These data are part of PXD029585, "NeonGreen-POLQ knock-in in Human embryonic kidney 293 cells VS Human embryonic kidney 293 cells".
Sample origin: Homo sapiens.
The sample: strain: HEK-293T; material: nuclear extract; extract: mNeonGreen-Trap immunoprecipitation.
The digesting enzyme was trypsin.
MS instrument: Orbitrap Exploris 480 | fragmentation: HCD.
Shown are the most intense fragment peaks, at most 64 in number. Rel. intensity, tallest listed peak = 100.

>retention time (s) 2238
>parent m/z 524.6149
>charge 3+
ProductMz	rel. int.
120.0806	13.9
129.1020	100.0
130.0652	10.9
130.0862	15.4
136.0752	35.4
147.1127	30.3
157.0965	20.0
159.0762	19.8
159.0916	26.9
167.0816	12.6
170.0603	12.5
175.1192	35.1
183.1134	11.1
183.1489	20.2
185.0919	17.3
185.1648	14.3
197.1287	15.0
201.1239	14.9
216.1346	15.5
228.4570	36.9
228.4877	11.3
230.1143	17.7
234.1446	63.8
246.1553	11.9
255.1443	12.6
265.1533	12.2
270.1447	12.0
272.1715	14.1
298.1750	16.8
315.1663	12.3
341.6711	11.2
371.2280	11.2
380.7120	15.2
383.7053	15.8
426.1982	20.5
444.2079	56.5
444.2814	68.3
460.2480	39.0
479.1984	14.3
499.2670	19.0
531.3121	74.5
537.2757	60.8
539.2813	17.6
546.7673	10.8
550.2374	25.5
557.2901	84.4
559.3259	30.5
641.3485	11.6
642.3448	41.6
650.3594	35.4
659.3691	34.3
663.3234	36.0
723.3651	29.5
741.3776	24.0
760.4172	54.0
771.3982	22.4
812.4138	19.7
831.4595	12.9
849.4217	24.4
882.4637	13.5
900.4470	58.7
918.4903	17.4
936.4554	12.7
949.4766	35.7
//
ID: DAKEIPSATQSPISK [0.99]
Precursor mass error: +1.7 ppm
Matched intensity: 55%
Source protein: Myb-binding protein 1A (MYBBP1A, Q9BQG0)
Species: Homo sapiens
Interpreted peaks: 129.10: y1-H2O | 130.09: y1-NH3 | 147.11: y1 | 157.10: PS-CO internal | 159.08: a2 | 167.08: PS-H2O internal | 185.09: PS internal | 216.13: y2-H2O | 230.11: TQ internal | 234.14: y2 | 270.14: b5-H2O++ | 298.18: IPS internal | 315.17: b3 | 371.23: KEI internal | 380.71: y7++ | 426.20: b4-H2O | 444.21: b4 | 444.28: y4 | 499.27: y10-H2O++ | 531.31: y5 | 539.28: b5-H2O | 557.29: b5 | 642.34: y6-NH3 | 659.37: y6 | 723.37: b7-H2O | 741.38: b7 | 760.42: y7 | 812.41: b8 | 831.46: y8 | 918.49: y9
Probable second peptide in the scan: ISSVLAGGSCR (2+, m/z 525.27): 175.12: y1 | 201.12: b2 | 550.24: y6 | 663.32: y7 | 849.42: y9 | 936.46: y10